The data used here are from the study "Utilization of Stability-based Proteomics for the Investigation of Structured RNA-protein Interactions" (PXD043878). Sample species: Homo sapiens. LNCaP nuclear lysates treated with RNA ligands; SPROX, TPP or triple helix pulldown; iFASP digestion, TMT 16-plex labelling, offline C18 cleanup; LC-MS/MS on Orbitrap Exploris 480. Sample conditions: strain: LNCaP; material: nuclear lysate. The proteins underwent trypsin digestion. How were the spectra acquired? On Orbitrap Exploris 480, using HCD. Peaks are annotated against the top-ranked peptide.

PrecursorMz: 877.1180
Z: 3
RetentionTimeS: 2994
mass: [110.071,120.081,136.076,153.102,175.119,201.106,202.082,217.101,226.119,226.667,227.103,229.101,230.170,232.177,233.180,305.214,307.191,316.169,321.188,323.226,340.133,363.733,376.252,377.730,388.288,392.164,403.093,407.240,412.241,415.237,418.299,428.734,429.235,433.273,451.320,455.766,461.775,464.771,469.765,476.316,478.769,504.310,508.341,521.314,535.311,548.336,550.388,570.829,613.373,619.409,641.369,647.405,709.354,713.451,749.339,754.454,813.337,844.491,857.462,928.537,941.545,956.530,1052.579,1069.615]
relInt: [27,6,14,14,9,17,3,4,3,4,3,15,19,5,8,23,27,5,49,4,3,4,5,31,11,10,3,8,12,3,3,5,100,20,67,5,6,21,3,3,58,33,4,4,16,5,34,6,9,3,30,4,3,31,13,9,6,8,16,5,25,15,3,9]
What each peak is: 451.320 (y1); 550.388 (y2); 713.451 (y3); 844.491 (y4); 941.545 (y5); 709.354 (y16³⁺); 433.273 (b1); 504.310 (b2); 641.369 (b3); 321.188 (b3²⁺); 754.454 (b4); 377.730 (b4²⁺); 857.462 (b5); 429.235 (b5²⁺); 956.530 (b6); 478.769 (b6²⁺); 1069.615 (b7); 535.311 (b7²⁺); 570.829 (b8²⁺); 469.765 (b6-H2O²⁺); 1052.579 (b7-NH3); 476.316 (a2); 613.373 (a3); 928.537 (a6); 201.106 (internal-PM-CO); 202.082 (internal-SN); 217.101 (internal-LC); 227.103 (internal-EP); 229.101 (internal-PM); 316.169 (internal-LCV); 392.164 (internal-PMY); 110.071 (immonium H); 136.076 (immonium Y); 305.214 (whole tag)
Assignment: (tmtpro)-QAHLCVLASNCDEPMYVK(tmtpro)
Assignment confidence: firm, 99%
Share of listed intensity explained: 76% | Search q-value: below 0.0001 | Taxon: Homo sapiens | Observed mass: 2628.332 Da